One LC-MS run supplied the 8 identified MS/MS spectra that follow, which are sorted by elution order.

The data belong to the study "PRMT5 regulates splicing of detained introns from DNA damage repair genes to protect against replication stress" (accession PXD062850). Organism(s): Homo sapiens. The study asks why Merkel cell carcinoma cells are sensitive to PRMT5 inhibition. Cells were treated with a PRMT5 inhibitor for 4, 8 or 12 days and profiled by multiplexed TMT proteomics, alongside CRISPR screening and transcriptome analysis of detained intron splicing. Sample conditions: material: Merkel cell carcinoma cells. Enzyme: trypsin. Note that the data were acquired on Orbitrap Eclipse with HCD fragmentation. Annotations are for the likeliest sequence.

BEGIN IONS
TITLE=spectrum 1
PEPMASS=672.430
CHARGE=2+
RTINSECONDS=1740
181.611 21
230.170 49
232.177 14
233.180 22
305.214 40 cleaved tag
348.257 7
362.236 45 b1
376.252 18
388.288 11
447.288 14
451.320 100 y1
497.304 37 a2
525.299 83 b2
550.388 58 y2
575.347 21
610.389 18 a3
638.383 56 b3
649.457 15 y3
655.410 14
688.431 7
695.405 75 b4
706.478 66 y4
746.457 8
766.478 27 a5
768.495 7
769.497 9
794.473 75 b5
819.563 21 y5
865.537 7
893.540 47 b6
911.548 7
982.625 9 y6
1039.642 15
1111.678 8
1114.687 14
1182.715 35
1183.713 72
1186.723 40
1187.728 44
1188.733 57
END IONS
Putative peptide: [+304.2071]-GYIGVVK[+304.2071]
Assignment confidence: 99%
Close rivals: none found
Modifications: a TMTpro tag on the N-terminus and a TMTpro tag on K7; Monoisotopic mass: 1342.8470 Da; Share of listed intensity explained: 60%; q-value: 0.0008

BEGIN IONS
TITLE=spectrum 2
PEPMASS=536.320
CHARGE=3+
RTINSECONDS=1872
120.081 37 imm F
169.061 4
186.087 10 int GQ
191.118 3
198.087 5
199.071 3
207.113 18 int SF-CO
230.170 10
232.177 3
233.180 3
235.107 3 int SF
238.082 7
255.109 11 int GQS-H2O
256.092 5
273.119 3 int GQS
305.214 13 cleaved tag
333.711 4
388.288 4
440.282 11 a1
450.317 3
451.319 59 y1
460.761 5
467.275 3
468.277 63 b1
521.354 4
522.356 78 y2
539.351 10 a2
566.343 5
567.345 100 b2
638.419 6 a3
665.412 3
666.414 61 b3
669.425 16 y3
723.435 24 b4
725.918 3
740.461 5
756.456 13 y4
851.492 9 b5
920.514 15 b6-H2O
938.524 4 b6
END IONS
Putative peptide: [+304.2071]-YVVGQSFAK[+304.2071]
Assignment confidence: 99%
Close rivals: none found
Modifications: a TMTpro tag on the N-terminus and a TMTpro tag on K9; Monoisotopic mass: 1605.9376 Da; Share of listed intensity explained: 87%; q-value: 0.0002

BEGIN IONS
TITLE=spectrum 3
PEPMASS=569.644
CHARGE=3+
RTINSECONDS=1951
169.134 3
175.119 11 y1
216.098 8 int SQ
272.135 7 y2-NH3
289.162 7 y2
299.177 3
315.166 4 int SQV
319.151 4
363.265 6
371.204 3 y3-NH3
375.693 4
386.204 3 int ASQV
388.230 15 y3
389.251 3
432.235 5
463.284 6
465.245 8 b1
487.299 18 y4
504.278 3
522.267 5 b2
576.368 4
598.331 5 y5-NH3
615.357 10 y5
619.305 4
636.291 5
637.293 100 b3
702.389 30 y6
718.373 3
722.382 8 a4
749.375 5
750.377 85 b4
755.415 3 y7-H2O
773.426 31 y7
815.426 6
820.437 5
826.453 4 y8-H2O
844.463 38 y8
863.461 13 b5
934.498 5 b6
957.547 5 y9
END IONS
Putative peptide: [+304.2071]-C[+57.0215]GDLLAASQVVNR
Assignment confidence: 99%
Close rivals: none found
Modifications: a TMTpro tag on the N-terminus and carbamidomethylation on C1; Monoisotopic mass: 1705.9106 Da; Share of listed intensity explained: 86%; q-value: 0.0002
Probable second peptide in the scan: [+304.2071]-ASLEDAPVDDLTR (3+, m/z 569.30): y3 389.251, b2 463.284, y4 504.278, b3 576.368, y5 619.305, y6 718.373, y7 815.426, b5 820.437

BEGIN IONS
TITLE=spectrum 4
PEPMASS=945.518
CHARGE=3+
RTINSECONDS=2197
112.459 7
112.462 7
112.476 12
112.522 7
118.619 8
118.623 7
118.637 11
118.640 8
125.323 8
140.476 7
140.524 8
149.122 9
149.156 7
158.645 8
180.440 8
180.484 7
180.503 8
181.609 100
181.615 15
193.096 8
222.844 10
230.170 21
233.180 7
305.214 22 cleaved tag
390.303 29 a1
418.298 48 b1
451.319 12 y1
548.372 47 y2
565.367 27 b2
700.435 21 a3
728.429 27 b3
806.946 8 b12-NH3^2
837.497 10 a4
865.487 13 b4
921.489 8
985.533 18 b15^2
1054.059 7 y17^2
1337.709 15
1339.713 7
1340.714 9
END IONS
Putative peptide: [+304.2071]-LFYHGPGNLGIRPDQTSEPK[+304.2071]
Assignment confidence: 90%
Close rivals: none found
Modifications: a TMTpro tag on the N-terminus and a TMTpro tag on K20; Monoisotopic mass: 2833.5372 Da; Share of listed intensity explained: 46%; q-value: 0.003

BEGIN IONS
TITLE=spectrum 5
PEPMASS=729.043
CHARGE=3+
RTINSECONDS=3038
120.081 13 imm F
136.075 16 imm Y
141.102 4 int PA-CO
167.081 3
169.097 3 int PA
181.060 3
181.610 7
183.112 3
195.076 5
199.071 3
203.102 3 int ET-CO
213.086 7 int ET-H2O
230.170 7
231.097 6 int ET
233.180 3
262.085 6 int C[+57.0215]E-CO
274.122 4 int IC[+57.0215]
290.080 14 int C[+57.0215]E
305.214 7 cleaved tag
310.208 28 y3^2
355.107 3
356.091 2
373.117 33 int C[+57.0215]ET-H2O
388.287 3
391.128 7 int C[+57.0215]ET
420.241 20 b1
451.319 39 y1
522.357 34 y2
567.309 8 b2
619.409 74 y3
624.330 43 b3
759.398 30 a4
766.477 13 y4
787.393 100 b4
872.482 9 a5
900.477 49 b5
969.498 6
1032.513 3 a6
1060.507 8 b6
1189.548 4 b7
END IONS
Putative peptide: [+304.2071]-DFGYIC[+57.0215]ETEFPAK[+304.2071]
Assignment confidence: 99%
Close rivals: none found
Modifications: a TMTpro tag on the N-terminus, carbamidomethylation on C6 and a TMTpro tag on K13; Monoisotopic mass: 2184.1058 Da; Share of listed intensity explained: 92%; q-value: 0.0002

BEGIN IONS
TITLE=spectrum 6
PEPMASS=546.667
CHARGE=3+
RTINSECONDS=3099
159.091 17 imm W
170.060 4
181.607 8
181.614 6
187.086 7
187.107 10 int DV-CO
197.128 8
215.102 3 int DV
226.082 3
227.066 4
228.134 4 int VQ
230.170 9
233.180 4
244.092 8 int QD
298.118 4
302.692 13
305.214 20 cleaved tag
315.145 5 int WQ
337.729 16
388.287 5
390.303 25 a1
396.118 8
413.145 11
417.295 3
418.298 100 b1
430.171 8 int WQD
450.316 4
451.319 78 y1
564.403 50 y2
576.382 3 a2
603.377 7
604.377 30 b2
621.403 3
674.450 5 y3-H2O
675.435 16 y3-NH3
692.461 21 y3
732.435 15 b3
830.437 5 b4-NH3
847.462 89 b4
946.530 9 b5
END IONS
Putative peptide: [+304.2071]-IWQDVQLK[+304.2071]
Assignment confidence: 99%
Close rivals: none found
Modifications: a TMTpro tag on the N-terminus and a TMTpro tag on K8; Monoisotopic mass: 1636.9798 Da; Share of listed intensity explained: 80%; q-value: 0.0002

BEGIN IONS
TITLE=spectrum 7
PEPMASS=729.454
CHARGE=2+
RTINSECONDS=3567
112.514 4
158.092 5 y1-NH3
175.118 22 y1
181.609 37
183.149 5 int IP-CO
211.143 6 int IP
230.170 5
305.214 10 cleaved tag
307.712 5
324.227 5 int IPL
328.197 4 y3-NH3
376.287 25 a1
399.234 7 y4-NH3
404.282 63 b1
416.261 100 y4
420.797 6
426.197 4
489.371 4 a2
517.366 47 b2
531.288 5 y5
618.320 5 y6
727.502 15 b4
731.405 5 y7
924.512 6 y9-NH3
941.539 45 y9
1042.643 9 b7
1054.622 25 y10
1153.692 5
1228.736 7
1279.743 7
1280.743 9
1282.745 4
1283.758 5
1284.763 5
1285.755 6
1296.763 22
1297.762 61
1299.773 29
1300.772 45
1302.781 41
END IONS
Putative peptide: [+304.2071]-VIPLISDAGLR
Assignment confidence: 99%
Close rivals: none found
Modifications: a TMTpro tag on the N-terminus; Monoisotopic mass: 1456.8938 Da; Share of listed intensity explained: 58%; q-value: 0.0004

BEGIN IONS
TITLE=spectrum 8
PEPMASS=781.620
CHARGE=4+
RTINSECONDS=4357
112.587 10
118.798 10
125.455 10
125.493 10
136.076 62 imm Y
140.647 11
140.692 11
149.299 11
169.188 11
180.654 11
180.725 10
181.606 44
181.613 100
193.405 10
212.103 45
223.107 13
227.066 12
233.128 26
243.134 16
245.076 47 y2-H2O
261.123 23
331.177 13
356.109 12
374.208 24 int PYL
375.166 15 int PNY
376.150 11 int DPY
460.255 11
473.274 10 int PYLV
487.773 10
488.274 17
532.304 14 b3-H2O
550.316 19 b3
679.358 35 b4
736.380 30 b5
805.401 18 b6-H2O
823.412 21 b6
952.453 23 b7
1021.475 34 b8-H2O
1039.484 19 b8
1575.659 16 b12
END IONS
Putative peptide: [+304.2071]-GSTEGSESYEEDPYLVVNPNYLLED
Assignment confidence: 90%
Close rivals: none found
Modifications: a TMTpro tag on the N-terminus; Monoisotopic mass: 3122.4416 Da; Share of listed intensity explained: 46%; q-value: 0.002